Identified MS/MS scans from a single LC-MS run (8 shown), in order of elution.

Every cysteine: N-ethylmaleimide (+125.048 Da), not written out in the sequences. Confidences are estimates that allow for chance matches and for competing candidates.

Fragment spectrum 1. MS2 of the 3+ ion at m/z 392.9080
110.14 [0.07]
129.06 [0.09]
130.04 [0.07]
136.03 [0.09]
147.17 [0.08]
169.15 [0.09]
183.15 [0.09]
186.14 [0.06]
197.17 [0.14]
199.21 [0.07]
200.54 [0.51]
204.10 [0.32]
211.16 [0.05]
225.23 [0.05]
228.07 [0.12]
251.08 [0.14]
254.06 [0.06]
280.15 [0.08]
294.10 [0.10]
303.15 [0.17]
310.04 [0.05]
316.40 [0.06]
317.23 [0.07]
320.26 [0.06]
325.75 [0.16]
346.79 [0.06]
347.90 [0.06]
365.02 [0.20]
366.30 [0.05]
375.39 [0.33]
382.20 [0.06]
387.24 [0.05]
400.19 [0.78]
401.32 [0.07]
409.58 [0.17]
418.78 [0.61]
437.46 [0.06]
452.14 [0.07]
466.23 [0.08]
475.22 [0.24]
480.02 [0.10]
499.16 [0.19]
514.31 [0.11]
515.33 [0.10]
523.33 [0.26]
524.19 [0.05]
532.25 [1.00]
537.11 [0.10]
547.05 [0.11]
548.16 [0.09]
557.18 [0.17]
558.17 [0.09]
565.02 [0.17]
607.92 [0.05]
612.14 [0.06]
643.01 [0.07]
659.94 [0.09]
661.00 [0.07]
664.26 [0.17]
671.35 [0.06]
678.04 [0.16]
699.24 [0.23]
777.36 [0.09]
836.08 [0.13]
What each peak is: y1 +K at 147.17, y2 +G at 204.10, y3 +V at 303.15, y4 +P at 400.19, y4^2+ at 200.54, y5 +V at 499.16, y6 +I at 612.14, y7 +S at 699.24, y8^2+ +H at 418.78, y9^2+ +L at 475.22, y10^2+ +N at 532.25, b2 +IN at 228.07, b5 +LHS at 565.02, b7 +IV at 777.36, y1-H2O at 129.06, y10-H2O^2+ at 523.33, y4 iso1 at 401.32
Peptide: INLHSIVPVGK
Estimated confidence: firm
Alternatives: none
Formula: C54H93N15O14
Intensity explained: 53%

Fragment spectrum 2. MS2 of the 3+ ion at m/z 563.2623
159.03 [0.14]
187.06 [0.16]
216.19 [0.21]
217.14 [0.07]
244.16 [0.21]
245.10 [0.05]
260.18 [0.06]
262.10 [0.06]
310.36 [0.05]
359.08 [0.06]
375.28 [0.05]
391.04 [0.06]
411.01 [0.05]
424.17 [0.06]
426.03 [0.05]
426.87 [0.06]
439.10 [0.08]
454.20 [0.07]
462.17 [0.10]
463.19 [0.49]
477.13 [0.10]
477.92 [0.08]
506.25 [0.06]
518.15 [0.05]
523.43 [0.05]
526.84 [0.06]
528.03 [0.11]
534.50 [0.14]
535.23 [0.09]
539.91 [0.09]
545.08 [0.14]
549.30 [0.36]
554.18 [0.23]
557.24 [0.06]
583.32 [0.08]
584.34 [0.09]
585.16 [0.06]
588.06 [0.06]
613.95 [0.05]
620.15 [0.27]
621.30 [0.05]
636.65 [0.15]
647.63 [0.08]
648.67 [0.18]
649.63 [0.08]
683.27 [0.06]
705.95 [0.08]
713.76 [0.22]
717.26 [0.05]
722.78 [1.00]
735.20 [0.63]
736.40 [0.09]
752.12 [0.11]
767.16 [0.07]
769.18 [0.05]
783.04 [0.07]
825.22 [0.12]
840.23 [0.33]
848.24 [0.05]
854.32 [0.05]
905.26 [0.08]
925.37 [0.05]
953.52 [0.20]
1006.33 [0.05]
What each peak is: y2 +LK at 260.18, y3 +M at 391.04, y4 +A at 462.17, y5 +S at 549.30, y6 +A at 620.15, y7 +D at 735.20, y8 +L at 848.24, y9 +G at 905.26, y10 +T at 1006.33, y12^2+ +HE at 636.65, y13^3+ +D at 463.19, y14^2+ +G at 722.78, b2 +GW at 244.16, b8 at 840.23, b9 +L at 953.52, b9^2+ at 477.13, b10^2+ +D at 534.50, b12^2+ +AS at 613.95, y7-H2O at 717.26, y14-H2O^2+ at 713.76, W immonium at 159.03, y6 iso1 at 621.30
Peptide: GWGDHETGLDASAMLK
Estimated confidence: firm
Alternatives: none
Formula: C72H110N20O25S
Intensity explained: 58%

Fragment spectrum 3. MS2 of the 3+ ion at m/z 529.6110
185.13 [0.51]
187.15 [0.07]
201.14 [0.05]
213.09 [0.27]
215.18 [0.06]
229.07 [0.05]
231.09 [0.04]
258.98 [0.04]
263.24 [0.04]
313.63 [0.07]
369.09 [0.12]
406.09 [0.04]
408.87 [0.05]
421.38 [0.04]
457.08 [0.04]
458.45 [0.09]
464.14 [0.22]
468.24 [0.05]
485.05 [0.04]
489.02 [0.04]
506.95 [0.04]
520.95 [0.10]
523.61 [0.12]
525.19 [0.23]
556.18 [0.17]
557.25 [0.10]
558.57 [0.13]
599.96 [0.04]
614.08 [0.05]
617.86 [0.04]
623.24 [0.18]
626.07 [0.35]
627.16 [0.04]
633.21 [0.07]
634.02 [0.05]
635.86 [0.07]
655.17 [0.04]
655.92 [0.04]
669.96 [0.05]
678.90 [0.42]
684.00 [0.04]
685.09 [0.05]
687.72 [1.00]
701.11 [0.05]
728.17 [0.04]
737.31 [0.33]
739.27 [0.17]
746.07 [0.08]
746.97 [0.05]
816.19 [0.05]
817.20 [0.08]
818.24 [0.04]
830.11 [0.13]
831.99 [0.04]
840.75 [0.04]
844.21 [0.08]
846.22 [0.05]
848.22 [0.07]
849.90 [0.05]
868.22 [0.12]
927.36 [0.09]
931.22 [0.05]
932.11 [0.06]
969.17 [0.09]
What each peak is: y3 +GHR at 369.09, y4 +V at 468.24, y5 +G at 525.19, y6 +T at 626.07, y7 +I at 739.27, y8 +E at 868.22, y9 +T at 969.17, y10^2+ +F at 558.57, y11^2+ +E at 623.24, y12^2+ +E at 687.72, y13^2+ +V at 737.31, b2 +IV at 213.09, b7 at 848.22, y12-H2O^2+ at 678.90, a2 or y3^2+ at 185.13, precursor-H2O^3+ at 523.61, y6 iso1 at 627.16
Peptide: IVEEFTEITGVGHR
Estimated confidence: firm
Alternatives: none
Formula: C70H111N19O23
Intensity explained: 59%

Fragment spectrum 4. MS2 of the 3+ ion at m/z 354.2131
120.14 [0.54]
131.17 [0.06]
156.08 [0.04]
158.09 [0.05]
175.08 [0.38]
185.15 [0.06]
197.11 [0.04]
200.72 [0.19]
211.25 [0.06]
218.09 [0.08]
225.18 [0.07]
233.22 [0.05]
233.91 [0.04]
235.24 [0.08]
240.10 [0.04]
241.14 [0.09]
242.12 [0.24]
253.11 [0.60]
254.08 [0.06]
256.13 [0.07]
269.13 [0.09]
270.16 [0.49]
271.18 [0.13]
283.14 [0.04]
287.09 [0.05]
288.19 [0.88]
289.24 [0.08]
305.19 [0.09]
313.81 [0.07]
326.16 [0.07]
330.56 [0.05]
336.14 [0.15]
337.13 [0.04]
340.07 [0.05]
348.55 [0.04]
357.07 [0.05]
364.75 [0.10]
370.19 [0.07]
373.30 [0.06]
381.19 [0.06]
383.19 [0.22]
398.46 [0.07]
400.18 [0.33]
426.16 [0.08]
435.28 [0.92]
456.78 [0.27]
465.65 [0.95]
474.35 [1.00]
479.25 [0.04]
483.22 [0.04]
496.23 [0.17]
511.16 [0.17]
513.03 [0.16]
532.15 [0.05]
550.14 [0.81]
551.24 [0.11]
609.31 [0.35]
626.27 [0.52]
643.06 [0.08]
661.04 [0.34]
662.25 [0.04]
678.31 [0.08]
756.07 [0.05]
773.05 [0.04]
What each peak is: y1 +R at 175.08, y2 +L at 288.19, y3 +F at 435.28, y3^2+ at 218.09, y4 +D at 550.14, y5 +Q at 678.31, y7^2+ +RL at 474.35, b2 +IR at 270.16, b3 +L at 383.19, b4 +Q at 511.16, b4^2+ at 256.13, b5 +D at 626.27, b5^2+ at 313.81, b2-NH3 at 253.11, a2 at 242.12, F immonium at 120.14, y4 iso1 at 551.24
Peptide: IRLQDFLR
Estimated confidence: firm
Alternatives: none
Formula: C48H81N15O12
Intensity explained: 58%

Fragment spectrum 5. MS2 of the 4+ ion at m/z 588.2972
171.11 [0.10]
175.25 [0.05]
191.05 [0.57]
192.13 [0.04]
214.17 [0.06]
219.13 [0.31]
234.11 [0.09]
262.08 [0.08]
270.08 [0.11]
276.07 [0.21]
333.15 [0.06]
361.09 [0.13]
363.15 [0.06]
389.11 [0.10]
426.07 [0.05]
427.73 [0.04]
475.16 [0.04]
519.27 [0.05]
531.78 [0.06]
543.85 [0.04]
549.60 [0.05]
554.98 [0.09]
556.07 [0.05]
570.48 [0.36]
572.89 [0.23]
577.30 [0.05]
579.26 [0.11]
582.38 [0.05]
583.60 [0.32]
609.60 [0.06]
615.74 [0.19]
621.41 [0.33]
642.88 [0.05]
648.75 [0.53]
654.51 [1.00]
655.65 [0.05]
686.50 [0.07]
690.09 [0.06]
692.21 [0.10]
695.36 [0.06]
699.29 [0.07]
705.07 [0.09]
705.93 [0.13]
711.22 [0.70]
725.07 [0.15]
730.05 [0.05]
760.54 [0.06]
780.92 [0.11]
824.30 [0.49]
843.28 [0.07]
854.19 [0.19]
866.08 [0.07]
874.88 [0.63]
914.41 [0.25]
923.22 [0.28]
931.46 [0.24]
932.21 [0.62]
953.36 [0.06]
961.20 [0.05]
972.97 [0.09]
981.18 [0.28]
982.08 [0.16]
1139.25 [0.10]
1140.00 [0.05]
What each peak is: y3 +NHR at 426.07, y4 +E at 554.98, y6 +GL at 725.07, y6^2+ at 363.15, y7 +E at 854.19, y7^2+ at 427.73, y8 +V at 953.36, y9 +W at 1139.25, y9^2+ at 570.48, y11^2+ +HI at 695.36, y13^2+ +GN at 780.92, y14^2+ +S at 824.30, y15^2+ +T at 874.88, y16^2+ +N at 932.21, y17^2+ +V at 981.18, y17^3+ at 654.51, y19^3+ +GI at 711.22, y20^2+ +F at 1140.00, b2 +AF at 219.13, b3 +G at 276.07, b4 +I at 389.11, b10 at 961.20, b11^2+ +H at 549.60, b13^2+ +IW at 699.29, a2 at 191.05, a4 at 361.09, y17-NH3^2+ or y17-H2O^2+ at 972.97
Peptide: AFGIVNTSGNHIWVEGLENHR
Estimated confidence: firm
Alternatives: none
Formula: C104H156N32O31
Intensity explained: 60%

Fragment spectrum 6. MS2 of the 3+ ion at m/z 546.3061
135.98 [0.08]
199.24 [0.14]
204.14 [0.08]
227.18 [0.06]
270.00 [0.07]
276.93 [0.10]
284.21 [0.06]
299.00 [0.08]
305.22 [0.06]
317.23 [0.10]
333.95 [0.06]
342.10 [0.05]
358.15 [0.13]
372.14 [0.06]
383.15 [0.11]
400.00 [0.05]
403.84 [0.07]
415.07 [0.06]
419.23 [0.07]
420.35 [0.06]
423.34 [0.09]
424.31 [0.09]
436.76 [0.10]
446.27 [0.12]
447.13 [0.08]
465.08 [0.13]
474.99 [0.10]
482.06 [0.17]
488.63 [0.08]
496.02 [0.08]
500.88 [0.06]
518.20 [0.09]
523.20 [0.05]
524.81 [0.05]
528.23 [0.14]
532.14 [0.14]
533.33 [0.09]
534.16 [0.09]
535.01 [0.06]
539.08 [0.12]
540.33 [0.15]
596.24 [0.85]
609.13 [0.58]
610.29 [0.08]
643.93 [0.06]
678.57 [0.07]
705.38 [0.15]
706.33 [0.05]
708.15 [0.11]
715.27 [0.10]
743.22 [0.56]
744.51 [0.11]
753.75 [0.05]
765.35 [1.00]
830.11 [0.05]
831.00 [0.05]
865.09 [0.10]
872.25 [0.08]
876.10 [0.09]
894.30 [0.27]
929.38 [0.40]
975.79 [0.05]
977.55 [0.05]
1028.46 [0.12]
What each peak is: y2 +GK at 204.14, y3 +I at 317.23, y4 +E at 446.27, y5 +Y at 609.13, y5^2+ at 305.22, y6 +V at 708.15, y7 +G at 765.35, y8 +E at 894.30, b4 at 482.06, b5 +G at 539.08, b7 +GF at 743.22, b7^2+ at 372.14, b8 +E at 872.25, b8^2+ at 436.76, b9 +G at 929.38, b10 +V at 1028.46, y3-H2O or b6^2+ at 299.00, b3 or y7^2+ at 383.15, b9^2+ or b4-NH3 at 465.08, b6 or b11^2+ at 596.24, precursor-H2O^3+ at 540.33, Y immonium at 135.98, y5 iso1 at 610.29
Peptide: RLIVGGFEGVYEIGK
Estimated confidence: firm
Alternatives: none
Formula: C76H121N19O21
Intensity explained: 63%

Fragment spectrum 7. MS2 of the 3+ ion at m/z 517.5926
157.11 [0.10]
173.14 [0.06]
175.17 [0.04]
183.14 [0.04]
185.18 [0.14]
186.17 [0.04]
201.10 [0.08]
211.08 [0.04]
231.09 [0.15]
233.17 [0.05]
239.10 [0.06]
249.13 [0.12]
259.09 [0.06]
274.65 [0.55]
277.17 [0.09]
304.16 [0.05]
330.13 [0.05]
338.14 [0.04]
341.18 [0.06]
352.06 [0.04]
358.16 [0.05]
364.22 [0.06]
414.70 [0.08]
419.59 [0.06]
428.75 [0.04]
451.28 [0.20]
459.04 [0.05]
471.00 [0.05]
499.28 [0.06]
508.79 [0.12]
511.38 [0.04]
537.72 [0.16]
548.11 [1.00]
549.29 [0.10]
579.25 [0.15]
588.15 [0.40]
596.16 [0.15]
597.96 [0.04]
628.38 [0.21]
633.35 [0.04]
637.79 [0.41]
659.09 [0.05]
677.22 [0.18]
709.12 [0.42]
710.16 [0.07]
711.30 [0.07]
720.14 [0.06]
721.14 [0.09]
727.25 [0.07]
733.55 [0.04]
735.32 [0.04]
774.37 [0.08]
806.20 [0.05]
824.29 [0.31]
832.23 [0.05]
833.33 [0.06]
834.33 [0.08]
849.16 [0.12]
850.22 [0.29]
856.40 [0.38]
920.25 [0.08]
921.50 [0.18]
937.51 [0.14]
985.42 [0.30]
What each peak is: y1 +R at 175.17, y2 +E at 304.16, y3 +F at 451.28, y4 +P at 548.11, y4^2+ at 274.65, y5 +E at 677.22, y6 +F at 824.29, y7 +I at 937.51, y8^2+ +H at 537.72, y9^2+ +T at 588.15, y10^2+ +V at 637.79, y11^2+ +F at 711.30, b2 +EF at 277.17, b6 at 727.25, b6^2+ at 364.22, y1-H2O at 157.11, y9-H2O^2+ at 579.25, b2-H2O at 259.09, b3-H2O at 358.16, b5-H2O at 596.16, b7-H2O at 856.40, b8-H2O at 985.42, a2 at 249.13, y4 iso1 at 549.29
Peptide: EFVTHIFEPFER
Estimated confidence: firm
Alternatives: none
Formula: C74H103N17O20
Intensity explained: 60%

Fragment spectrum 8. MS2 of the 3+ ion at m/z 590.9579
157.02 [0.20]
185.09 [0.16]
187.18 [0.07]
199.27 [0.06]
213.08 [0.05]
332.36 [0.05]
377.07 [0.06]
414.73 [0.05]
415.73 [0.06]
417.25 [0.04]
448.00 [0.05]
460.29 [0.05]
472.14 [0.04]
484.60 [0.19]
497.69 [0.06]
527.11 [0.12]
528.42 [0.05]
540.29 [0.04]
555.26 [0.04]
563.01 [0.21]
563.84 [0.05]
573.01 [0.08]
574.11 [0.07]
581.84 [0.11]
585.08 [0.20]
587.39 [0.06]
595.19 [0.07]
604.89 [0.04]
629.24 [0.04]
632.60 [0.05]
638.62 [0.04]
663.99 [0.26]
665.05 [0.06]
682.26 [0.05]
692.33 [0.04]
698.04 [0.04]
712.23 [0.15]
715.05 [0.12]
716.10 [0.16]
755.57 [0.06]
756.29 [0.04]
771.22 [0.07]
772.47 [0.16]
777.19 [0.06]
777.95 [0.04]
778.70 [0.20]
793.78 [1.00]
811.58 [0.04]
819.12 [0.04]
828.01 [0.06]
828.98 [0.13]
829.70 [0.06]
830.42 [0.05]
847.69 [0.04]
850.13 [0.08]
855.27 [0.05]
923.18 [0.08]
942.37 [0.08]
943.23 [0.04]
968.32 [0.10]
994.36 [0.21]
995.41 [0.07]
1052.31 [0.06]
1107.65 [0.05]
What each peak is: y3 +SDR at 377.07, y4 +W at 563.01, y5 +T at 663.99, y6 +I at 777.19, y9 +GFA at 1052.31, y9^2+ at 527.11, y10^2+ +H at 595.19, y11^2+ +S at 638.62, y12^2+ +F at 712.23, y13^2+ +Y at 793.78, b2 +AL at 185.09, b5 +YFS at 581.84, b8 +HGF at 923.18, b9 +A at 994.36, b9^2+ at 497.69, a2 or y1-H2O at 157.02, precursor-H2O^3+ at 585.08, y4 iso1 at 563.84, y5 iso1 at 665.05
Peptide: ALYFSHGFAITWSDR
Estimated confidence: firm
Alternatives: none
Formula: C84H115N21O22
Intensity explained: 51%

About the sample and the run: Protease for the digest: trypsin. Spectra from Orbitrap Fusion Lumos, fragmentation method HCD. The fragment scans are low resolution (about ±0.5 m/z).